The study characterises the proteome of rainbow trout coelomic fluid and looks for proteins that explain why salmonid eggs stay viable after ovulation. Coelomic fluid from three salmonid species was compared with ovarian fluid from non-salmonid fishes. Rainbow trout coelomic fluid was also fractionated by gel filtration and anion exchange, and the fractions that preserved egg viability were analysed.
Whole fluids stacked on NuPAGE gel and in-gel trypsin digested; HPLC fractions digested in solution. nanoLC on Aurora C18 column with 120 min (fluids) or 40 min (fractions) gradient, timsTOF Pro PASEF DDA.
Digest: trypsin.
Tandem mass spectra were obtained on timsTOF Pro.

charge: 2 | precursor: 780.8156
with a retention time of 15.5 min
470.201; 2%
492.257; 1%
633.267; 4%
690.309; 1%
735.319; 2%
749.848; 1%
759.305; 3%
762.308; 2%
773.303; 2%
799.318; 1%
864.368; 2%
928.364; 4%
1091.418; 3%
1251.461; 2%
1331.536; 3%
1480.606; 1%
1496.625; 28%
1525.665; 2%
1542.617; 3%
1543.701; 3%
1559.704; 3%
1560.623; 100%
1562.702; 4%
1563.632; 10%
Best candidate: RTYM[Oxidation]C[Carbamidomethyl]AEYC[Carbamidomethyl]YK
Confidence: probable, 90%
Other contenders: n/a
Formula: C66H97N17O21S3; Precursor mass error: -2.6 ppm; Intensity explained: 64%; Bonds covered: 4 of 10
Matched peaks:
470.201,y3
633.267,y4
735.319,b6-CH4SO
762.308,y5
799.318,b6
928.364,b7
1091.418,b8
1251.461,b9
1560.623,p